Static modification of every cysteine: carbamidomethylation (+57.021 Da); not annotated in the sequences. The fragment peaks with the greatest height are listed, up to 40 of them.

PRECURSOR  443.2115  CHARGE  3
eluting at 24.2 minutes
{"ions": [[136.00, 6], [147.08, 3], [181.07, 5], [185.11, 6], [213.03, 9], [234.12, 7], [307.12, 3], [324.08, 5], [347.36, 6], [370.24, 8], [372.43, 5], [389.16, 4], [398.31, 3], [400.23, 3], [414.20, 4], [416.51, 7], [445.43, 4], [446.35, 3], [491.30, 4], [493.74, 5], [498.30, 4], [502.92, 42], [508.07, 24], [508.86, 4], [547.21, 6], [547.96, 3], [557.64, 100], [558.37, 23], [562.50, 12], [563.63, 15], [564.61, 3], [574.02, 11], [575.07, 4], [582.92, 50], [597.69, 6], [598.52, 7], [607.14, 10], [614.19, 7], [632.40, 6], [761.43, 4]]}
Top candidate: YCDKEGEVISK
Estimated probability: 99%
PTMs: only the fixed ones; Molecular formula: C56H90N14O21S; Theoretical neutral mass: 1326.6126 Da; Bonds covered: 8 of 10; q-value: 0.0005; Measured neutral mass: 1326.613 Da
Fragment matches: 147.08: y1; 234.12: y2; 324.08: b2; 347.36: y3; 445.43: y8²⁺; 491.30: b8²⁺; 502.92: y9²⁺; 547.96: b9²⁺; 558.37: y5-NH3; 574.02: y10-H2O²⁺; 582.92: y10²⁺; 632.40: y6; 761.43: y7

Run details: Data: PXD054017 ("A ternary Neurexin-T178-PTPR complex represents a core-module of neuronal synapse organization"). Organisms in this study: Mus musculus and Rattus norvegicus. Conditions of this sample: material: brain membrane fraction; genotype: NRX3 knockout; treatment: affinity purification with anti-NRX3; method: Orbitrap Elite, CID top10. Digestion was done with trypsin. Dissociation method: CID. Fragment tolerance: 0.5 m/z.